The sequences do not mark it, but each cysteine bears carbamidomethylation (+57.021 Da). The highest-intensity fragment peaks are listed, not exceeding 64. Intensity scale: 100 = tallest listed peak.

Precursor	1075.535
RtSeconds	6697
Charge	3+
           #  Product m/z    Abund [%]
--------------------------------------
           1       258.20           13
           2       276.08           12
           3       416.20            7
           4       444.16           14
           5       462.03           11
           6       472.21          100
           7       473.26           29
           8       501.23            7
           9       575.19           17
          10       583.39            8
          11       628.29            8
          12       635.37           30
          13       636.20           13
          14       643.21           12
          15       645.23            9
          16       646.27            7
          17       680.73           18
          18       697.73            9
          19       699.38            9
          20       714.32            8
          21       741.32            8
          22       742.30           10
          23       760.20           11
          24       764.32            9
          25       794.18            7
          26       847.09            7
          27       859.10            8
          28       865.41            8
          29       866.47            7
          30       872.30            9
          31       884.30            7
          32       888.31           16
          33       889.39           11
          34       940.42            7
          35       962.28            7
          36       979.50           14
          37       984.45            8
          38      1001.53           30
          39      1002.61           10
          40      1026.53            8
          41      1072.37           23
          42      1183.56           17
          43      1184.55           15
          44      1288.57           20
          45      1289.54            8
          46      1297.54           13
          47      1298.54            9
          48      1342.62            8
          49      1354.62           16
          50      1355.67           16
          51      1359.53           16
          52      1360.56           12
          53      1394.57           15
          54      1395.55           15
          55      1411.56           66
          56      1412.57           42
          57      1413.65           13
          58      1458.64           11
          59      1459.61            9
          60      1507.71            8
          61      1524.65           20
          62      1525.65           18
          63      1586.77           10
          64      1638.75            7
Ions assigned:
276.08: y2
472.21: y4
635.37: y5
764.32: y6
865.41: y7
979.50: y8
1183.56: y10
1638.75: y15
884.30: y16²⁺
1026.53: y19²⁺
462.03: b5
575.19: b6
760.20: b8
888.31: b9
1001.53: b10
501.23: b10²⁺
1072.37: b11
1288.57: b13
1359.53: b14
1458.64: b15
1586.77: b16
794.18: b16²⁺
258.20: y2-H2O
962.28: y8-NH3
1394.57: y13-H2O
1507.71: y14-H2O
444.16: b5-H2O
628.29: b7-H2O
742.30: b8-H2O
984.45: b10-NH3
1342.62: b14-NH3
473.26: y4 13C
636.20: y5 13C
889.39: b9 13C
1002.61: b10 13C
1184.55: y10 13C
1289.54: b13 13C
1360.56: b14 13C
1395.55: y13-H2O 13C
1459.61: b15 13C
Ranking:
  AFAGDIANQLATDAVQILGGN(deam)GFNTEYPVEK, probability 0.85
  AFAGDIANQLATDAVQILGGNGFNTEYPVEK isolated at M+1, probability 0.10
Elemental formula: C143H218N36O49
Backbone bonds with an ion: 18 of 30
Source protein: Medium-chain specific acyl-CoA dehydrogenase, mitochondrial (ACADM, P11310)
Protein positions: 359-389
Species: Homo sapiens
Precursor neutral mass: 3223.583 Da
Residues whose order the peaks leave open: A1-D5, A7-N8, I17-N21, G22-F23, P28-V29, E30-K31

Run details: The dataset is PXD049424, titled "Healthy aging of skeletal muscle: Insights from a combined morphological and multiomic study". The sample derives from Homo sapiens. Sample details: material: skeletal muscle biopsy; clinical group: healthy (no neuromuscular disorder); extract: whole tissue protein lysate, tryptic digest. Proteins were subjected to digestion with trypsin. Precursors were fragmented using HCD; instrument: Orbitrap Fusion Lumos. Fragment masses are of low resolution, good to about 0.5 m/z.